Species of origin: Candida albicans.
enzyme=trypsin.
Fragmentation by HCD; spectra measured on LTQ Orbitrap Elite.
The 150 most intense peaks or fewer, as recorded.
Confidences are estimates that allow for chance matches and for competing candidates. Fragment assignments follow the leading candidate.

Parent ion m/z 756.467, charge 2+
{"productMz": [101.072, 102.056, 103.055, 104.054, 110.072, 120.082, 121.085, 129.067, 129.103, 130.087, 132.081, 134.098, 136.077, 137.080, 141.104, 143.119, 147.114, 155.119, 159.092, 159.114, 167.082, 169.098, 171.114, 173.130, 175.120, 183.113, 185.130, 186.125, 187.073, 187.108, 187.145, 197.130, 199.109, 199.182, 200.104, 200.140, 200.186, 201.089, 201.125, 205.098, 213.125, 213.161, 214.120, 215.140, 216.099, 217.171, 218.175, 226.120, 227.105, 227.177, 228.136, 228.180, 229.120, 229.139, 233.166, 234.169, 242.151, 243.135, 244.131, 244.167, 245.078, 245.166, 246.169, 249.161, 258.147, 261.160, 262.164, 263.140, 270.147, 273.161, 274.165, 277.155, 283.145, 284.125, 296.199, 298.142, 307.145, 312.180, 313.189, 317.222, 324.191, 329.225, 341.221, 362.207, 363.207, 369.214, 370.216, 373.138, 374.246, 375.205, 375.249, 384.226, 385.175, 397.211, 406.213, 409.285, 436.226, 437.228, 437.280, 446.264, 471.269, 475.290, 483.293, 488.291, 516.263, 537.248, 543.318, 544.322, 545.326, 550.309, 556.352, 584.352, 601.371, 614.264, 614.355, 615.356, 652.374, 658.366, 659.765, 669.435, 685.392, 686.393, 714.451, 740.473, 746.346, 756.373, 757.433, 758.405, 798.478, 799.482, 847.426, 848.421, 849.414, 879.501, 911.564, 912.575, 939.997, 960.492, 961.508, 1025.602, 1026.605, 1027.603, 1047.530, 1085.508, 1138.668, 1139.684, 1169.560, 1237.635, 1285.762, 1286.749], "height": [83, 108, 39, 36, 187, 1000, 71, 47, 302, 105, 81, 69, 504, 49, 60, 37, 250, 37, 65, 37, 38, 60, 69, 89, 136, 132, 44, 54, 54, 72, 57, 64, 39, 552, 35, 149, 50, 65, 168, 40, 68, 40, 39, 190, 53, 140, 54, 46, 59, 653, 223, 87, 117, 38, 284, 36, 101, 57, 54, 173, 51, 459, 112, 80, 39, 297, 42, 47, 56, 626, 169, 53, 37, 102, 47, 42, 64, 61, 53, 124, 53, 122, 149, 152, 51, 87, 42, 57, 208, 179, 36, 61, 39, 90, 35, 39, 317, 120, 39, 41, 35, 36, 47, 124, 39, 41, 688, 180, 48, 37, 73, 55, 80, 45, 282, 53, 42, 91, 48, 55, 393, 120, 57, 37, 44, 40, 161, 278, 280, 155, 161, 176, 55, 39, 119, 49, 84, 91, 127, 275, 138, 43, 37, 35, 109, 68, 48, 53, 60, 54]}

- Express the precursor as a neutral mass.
  A neutral mass of 1510.919 Da follows from (m/z − 1.00728) × 2.

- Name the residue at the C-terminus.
  Lysine, K.

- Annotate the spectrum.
  147.114 → y1
317.222 → y3
446.264 → y4
543.318 → y5
614.355 → y6
685.392 → y7
798.478 → y8
911.564 → y9
1025.602 → y10
1285.762 → y12
227.177 → b2
374.246 → b3
601.371 → b5
129.103 → y1-H2O
130.087 → y1-NH3
584.352 → b5-NH3
199.182 → a2
284.125 → internal-PEG
298.142 → internal-APE
341.221 → internal-LNL
375.205 → internal-FLN
397.211 → internal-PEGI
488.291 → internal-LFLN
102.056 → imm(E)
120.082 → imm(F)
121.085 → imm(F) iso1
200.186 → a2 iso1
228.180 → b2 iso1
375.249 → b3 iso1
544.322 → y5 iso1
545.326 → y5 iso2
615.356 → y6 iso1
686.393 → y7 iso1
799.482 → y8 iso1
912.575 → y9 iso1
1026.605 → y10 iso1
1027.603 → y10 iso2

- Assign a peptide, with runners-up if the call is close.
  ILFLNLLAAPEGIK
How sure: 0.99
Alternatives: none

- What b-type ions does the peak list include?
  b2, b3 and b5.

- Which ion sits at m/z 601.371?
  What appears at m/z 601.371 is b5, namely the first 5 residues (ILFLN), charge 1+.

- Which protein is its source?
  uracil phosphoribosyltransferase (FUR1, Q59QT3), residues 165 to 178.

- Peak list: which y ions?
  y1, y3, y4, y5, y6, y7, y8, y9, y10 and y12.